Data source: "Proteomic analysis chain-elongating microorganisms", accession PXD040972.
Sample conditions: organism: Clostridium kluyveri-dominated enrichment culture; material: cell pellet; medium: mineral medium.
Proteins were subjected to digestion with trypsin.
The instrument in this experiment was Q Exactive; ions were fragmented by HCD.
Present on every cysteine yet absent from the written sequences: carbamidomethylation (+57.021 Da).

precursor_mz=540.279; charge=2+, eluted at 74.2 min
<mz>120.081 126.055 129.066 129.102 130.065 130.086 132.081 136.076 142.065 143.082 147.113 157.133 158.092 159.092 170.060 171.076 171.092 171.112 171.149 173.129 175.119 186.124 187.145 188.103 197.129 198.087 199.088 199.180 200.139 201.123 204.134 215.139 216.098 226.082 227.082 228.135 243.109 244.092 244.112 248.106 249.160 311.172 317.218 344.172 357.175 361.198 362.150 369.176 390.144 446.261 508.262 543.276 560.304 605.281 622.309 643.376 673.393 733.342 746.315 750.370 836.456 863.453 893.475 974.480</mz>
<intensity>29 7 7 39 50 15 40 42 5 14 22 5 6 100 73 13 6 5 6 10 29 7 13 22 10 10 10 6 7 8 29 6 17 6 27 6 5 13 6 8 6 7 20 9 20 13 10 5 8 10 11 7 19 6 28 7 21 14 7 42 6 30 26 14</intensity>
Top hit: WGYINELGK
Certainty: confident, 99%
Mods: none
Chemical formula: C51H74N12O14
Monoisotopic mass: 1078.5447 Da
Matched intensity: 36%
Bond coverage: 8 of 8
Precursor neutral mass: 1078.543 Da
Fragment ions: y1-18 = 129.102, y1-17 = 130.086, Imm-Y = 136.076, y1 = 147.113, Imm-W = 159.092, y2-18 = 186.124, y2 = 204.134, b2 = 244.112, y3 = 317.218, INE internal = 357.175, y4 = 446.261, y5-17 = 543.276, y5 = 560.304, y6 = 673.393, b6-17 = 746.315, y7 = 836.456, y8 = 893.475